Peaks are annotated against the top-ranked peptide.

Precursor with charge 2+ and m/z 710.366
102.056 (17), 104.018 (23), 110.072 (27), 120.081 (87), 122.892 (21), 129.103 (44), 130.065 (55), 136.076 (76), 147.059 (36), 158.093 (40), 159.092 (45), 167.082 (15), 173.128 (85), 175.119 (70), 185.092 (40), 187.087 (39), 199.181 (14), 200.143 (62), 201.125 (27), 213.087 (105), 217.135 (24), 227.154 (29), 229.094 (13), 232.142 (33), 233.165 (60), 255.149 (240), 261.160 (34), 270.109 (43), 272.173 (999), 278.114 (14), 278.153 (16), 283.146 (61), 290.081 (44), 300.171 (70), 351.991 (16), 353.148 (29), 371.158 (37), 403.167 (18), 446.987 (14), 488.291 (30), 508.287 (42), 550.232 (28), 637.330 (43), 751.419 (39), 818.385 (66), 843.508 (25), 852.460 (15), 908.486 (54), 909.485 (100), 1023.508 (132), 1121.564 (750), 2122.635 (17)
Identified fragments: 175.119 -> y1, 232.142 -> y2, 508.287 -> y4, 637.330 -> y5, 908.486 -> y8, 1023.508 -> y9, 300.171 -> b2, 158.093 -> y1-NH3, 272.173 -> a2, 270.109 -> internal-PDG, 371.158 -> internal-PDGT, 102.056 -> imm E, 136.076 -> imm Y, 159.092 -> imm W
Interpretation: WLPDGTIEYLGR
Chance of being right: 70%
Competing matches: WLPDGTIEYIGR (25%)
Mass alone cannot separate the I and L versions.
Precursor neutral mass: 1418.717 Da

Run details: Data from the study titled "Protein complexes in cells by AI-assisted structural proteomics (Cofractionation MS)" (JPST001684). Sample origin: Bacillus subtilis subsp. subtilis str. 168. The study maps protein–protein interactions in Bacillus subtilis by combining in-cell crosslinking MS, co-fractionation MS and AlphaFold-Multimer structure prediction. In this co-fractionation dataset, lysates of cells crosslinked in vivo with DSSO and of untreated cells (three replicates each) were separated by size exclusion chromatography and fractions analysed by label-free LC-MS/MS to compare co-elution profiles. Conditions of this sample: strain: 168. Enzyme used for proteolysis: trypsin. Data were collected on Q Exactive.